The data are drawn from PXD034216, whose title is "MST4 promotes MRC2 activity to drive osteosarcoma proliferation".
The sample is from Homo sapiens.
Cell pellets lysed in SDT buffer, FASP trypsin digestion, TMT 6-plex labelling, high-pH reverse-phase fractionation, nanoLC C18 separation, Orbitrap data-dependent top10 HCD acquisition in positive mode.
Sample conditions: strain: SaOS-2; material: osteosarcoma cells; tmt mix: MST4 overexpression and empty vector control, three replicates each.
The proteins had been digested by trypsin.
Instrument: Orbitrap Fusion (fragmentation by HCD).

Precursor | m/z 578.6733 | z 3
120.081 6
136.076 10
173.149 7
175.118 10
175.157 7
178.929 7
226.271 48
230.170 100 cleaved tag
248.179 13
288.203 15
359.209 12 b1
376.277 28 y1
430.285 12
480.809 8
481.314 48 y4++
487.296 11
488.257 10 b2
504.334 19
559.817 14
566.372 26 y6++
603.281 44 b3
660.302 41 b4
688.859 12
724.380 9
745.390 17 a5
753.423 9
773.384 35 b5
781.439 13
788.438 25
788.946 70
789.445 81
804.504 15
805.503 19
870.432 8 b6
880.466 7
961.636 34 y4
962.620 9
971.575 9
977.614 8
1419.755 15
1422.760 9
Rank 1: (tmt)-EEN(deam)GIPMK(tmt)K(tmt)
Assignment confidence: 99%
Next best: none
Chemical formula: C68[13C]12H135N14[15N]3O22S; Theoretical neutral mass: 1733.0002 Da; Error: -1.2 ppm; Share of listed intensity explained: 45%; Backbone bonds with an ion: 7 of 8; Protein match: Inorganic pyrophosphatase 2, mitochondrial (PPA2, Q9H2U2); Position in protein: 74-82; Organism: Homo sapiens